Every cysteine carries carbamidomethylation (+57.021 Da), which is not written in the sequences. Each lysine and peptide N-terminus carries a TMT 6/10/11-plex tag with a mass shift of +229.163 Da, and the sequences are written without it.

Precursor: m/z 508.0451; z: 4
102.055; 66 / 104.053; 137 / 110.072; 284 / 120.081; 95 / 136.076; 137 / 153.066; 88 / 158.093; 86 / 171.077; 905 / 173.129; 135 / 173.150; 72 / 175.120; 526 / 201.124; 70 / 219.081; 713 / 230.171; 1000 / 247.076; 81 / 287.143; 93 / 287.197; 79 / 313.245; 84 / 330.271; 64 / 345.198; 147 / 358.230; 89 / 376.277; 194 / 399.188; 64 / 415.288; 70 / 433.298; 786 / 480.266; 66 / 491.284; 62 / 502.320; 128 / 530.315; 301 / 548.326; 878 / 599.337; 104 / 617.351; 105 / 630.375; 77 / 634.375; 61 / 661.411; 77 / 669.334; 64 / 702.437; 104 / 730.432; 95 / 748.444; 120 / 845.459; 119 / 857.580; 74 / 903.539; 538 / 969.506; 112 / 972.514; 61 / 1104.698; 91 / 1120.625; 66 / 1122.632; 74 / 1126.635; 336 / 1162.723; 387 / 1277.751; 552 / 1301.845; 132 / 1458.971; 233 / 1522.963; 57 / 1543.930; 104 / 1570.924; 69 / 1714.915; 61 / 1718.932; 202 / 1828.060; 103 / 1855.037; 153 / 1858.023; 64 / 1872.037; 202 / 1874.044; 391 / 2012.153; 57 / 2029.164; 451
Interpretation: GFGYKN[Deamidated]SKFHR - secure
Elemental formula: C86[13C]12H148N21[15N]3O22; Error: -0.0 ppm; Explained intensity: 29%; Cleavages seen: 4 of 10; From protein: Peptidyl-prolyl cis-trans isomerase B (PPIB, P23284)
Fragment annotation: 175.120 is y1+, 903.539 is y5+, 491.284 is b3+, 1126.635 is b6+, 1570.924 is b8+, 1855.037 is b10+, 158.093 is y1-NH3+, 2029.164 is p+, 110.072 is imm. H, 120.081 is imm. F, 136.076 is imm. Y, 230.171 is whole tag

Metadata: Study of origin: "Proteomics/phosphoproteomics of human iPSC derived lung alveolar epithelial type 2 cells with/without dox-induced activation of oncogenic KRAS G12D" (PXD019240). Sample source (organism): Homo sapiens. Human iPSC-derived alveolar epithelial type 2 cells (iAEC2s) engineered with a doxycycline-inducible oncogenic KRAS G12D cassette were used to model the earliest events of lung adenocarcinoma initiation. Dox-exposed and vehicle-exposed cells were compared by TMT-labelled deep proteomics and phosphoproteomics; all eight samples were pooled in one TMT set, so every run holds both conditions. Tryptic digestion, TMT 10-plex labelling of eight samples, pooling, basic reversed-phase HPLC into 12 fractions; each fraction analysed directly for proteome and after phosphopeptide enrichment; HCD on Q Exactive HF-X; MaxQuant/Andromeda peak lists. Proteins were subjected to digestion with trypsin. The experiment used Q Exactive HF-X as its mass spectrometer. Fragment m/z values are singly charged equivalents where a charge could be assigned, and as recorded otherwise.